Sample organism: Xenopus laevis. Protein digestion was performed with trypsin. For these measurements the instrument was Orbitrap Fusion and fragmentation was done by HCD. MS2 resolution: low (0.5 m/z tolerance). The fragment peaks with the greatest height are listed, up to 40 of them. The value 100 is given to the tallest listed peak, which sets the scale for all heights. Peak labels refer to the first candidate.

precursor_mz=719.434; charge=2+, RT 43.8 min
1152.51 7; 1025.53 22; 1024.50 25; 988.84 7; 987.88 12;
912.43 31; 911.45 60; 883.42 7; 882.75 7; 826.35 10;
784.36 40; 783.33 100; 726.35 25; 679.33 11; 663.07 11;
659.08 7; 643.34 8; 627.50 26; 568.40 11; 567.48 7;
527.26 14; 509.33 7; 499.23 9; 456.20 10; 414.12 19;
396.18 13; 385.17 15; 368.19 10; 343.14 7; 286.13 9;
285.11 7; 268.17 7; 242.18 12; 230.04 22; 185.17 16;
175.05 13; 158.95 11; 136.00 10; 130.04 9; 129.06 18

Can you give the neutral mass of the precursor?
1436.853 Da; that is (m/z − 1.00728) times 2.

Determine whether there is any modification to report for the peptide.
Nope.

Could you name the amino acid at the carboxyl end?
Residue: arginine (R).

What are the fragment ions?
[(175.05, "y_1+"), (385.17, "y_3+"), (726.35, "y_6+"), (783.33, "y_7+"), (911.45, "y_8+"), (456.20, "y_8++"), (1024.50, "y_9+"), (1152.51, "y_10+"), (627.50, "y_11++"), (663.07, "y_12++"), (185.17, "b_2+"), (286.13, "b_3+"), (414.12, "b_4+"), (527.26, "b_5+"), (368.19, "y_3-NH3+"), (268.17, "b_3-H2O+"), (396.18, "b_4-H2O+"), (509.33, "b_5-H2O+"), (499.23, "a_5+ or y_4-NH3+"), (784.36, "y_7+ M+1"), (912.43, "y_8+ M+1")]

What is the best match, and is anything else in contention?
LATQLKGPIMPIR (99%)

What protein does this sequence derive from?
60S ribosomal protein L13 (rpl13.S, Q6DJN5), residues 146 to 158.

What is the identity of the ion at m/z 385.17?
The peak at m/z 385.17 is assigned to y_3+, which represents the last 3 residues (PIR), charge 1+.

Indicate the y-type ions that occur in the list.
y1, y3, y6, y7, y8, y9, y10, y11 and y12.